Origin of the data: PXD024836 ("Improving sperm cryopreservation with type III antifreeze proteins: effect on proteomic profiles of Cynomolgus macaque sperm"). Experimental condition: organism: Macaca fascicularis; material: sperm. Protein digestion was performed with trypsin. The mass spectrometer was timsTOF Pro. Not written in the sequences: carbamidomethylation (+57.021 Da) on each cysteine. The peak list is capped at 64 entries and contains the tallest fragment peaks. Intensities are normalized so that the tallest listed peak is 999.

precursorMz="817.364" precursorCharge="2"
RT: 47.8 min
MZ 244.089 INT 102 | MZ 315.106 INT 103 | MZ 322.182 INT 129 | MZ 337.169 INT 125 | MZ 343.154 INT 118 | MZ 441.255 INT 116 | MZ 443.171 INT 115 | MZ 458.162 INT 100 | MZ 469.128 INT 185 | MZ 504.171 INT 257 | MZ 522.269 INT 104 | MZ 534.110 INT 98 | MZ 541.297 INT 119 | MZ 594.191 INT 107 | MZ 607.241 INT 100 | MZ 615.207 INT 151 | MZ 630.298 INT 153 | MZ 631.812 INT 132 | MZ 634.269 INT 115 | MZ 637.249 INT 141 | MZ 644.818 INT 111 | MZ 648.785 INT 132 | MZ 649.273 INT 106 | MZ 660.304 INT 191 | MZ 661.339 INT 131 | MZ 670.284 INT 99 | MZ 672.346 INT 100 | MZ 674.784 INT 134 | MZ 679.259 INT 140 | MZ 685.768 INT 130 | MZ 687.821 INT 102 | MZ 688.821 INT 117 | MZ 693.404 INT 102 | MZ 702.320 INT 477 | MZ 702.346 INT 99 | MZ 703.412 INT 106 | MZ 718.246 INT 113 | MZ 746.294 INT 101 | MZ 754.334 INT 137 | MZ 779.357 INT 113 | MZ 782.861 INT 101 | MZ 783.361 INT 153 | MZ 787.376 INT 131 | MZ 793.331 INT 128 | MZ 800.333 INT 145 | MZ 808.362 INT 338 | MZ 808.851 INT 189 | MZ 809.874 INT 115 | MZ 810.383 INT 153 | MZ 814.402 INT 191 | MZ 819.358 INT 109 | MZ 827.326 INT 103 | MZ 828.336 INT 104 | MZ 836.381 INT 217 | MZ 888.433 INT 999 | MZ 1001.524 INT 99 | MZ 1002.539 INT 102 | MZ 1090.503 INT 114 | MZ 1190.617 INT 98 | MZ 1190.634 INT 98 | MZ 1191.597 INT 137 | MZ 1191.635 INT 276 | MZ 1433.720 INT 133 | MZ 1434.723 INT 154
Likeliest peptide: EMNEELPTHMQFK (60%) or anything else (40%)
Explained peaks:
MZ 244.089 INT 102 [n/a] | MZ 315.106 INT 103 [n/a] | MZ 322.182 INT 129 [n/a] | MZ 337.169 INT 125 [n/a] | MZ 343.154 INT 118 [n/a] | MZ 441.255 INT 116 [n/a] | MZ 443.171 INT 115 [n/a] | MZ 458.162 INT 100 [n/a] | MZ 469.128 INT 185 [n/a] | MZ 504.171 INT 257 [b4] | MZ 522.269 INT 104 [n/a] | MZ 534.110 INT 98 [n/a] | MZ 541.297 INT 119 [n/a] | MZ 594.191 INT 107 [n/a] | MZ 607.241 INT 100 [n/a] | MZ 615.207 INT 151 [b5-H2O] | MZ 630.298 INT 153 [y10^2+] | MZ 631.812 INT 132 [n/a] | MZ 634.269 INT 115 [n/a] | MZ 637.249 INT 141 [n/a] | MZ 644.818 INT 111 [n/a] | MZ 648.785 INT 132 [n/a] | MZ 649.273 INT 106 [n/a] | MZ 660.304 INT 191 [n/a] | MZ 661.339 INT 131 [n/a] | MZ 670.284 INT 99 [n/a] | MZ 672.346 INT 100 [n/a] | MZ 674.784 INT 134 [n/a] | MZ 679.259 INT 140 [n/a] | MZ 685.768 INT 130 [n/a] | MZ 687.821 INT 102 [n/a] | MZ 688.821 INT 117 [n/a] | MZ 693.404 INT 102 [n/a] | MZ 702.320 INT 477 [n/a] | MZ 702.346 INT 99 [n/a] | MZ 703.412 INT 106 [n/a] | MZ 718.246 INT 113 [n/a] | MZ 746.294 INT 101 [b6] | MZ 754.334 INT 137 [n/a] | MZ 779.357 INT 113 [n/a] | MZ 782.861 INT 101 [n/a] | MZ 783.361 INT 153 [n/a] | MZ 787.376 INT 131 [n/a] | MZ 793.331 INT 128 [n/a] | MZ 800.333 INT 145 [n/a] | MZ 808.362 INT 338 [parent-H2O^2+] | MZ 808.851 INT 189 [parent-NH3^2+] | MZ 809.874 INT 115 [n/a] | MZ 810.383 INT 153 [n/a] | MZ 814.402 INT 191 [n/a] | MZ 819.358 INT 109 [n/a] | MZ 827.326 INT 103 [n/a] | MZ 828.336 INT 104 [n/a] | MZ 836.381 INT 217 [n/a] | MZ 888.433 INT 999 [y7] | MZ 1001.524 INT 99 [y8] | MZ 1002.539 INT 102 [n/a] | MZ 1090.503 INT 114 [n/a] | MZ 1190.617 INT 98 [n/a] | MZ 1190.634 INT 98 [n/a] | MZ 1191.597 INT 137 [n/a] | MZ 1191.635 INT 276 [n/a] | MZ 1433.720 INT 133 [n/a] | MZ 1434.723 INT 154 [n/a]